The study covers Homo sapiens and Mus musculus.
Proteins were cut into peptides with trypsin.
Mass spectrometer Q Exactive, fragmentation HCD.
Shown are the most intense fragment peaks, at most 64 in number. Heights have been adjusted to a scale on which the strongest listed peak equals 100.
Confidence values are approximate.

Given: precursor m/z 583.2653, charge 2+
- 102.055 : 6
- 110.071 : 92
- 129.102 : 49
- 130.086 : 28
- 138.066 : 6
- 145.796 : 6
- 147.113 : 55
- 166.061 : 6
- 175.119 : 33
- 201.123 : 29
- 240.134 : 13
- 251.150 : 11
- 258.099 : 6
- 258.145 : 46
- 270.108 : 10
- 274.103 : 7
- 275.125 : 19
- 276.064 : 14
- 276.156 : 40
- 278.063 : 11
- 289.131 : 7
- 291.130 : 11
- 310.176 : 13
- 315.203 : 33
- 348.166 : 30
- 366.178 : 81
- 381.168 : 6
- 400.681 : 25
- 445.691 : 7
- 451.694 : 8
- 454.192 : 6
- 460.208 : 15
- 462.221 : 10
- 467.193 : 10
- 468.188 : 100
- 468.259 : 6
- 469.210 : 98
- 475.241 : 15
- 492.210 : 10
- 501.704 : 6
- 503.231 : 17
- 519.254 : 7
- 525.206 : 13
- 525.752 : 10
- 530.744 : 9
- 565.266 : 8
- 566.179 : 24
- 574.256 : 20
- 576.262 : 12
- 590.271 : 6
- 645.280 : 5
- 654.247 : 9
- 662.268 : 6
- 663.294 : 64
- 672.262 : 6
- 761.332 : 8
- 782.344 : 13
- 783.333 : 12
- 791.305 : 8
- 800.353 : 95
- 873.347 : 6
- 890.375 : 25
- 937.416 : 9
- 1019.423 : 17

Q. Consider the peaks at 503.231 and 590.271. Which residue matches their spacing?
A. They sit 87.040 apart, and that matches serine (S) (residue mass 87.032).

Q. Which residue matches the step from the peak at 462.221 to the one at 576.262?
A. The match is asparagine (N): gap 114.041, residue mass 114.043.

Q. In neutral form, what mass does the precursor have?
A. Computed: 1164.516 Da. Method: (m/z − 1.00728) × 2.

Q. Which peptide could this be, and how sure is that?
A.
#1 DLHHSNGEEK 99%

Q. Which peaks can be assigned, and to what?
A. 147.113 (y1) | 276.156 (y2) | 462.221 (y4) | 576.262 (y5) | 663.294 (y6) | 800.353 (y7) | 400.681 (y7^2) | 937.416 (y8) | 469.210 (y8^2) | 525.752 (y9^2) | 366.178 (b3) | 503.231 (b4) | 590.271 (b5) | 761.332 (b7) | 381.168 (b7^2) | 890.375 (b8) | 445.691 (b8^2) | 1019.423 (b9) | 129.102 (y1-18) | 130.086 (y1-17) | 258.145 (y2-18) | 645.280 (y6-18) | 782.344 (y7-18) | 783.333 (y7-17) | 460.208 (y8-18^2) | 348.166 (b3-18) | 873.347 (b8-17) | 501.704 (b9-17^2) | 201.123 (a2) | 475.241 (a4) | 574.256 (precursor-18^2) | 251.150 (int LH) | 275.125 (int HH) | 102.055 (imm. E) | 110.071 (imm. H)

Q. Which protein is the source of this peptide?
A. Polypeptide N-acetylgalactosaminyltransferase 2 (GALNT2, Q10471, Homo sapiens), residues 55 to 64.

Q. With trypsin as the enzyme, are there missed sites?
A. It has none.

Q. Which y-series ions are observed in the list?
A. y1, y2, y4, y5, y6, y7, y8 and y9.

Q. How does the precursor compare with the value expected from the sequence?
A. Using the theoretical m/z of 583.2653, one obtains an error of +0.1 ppm.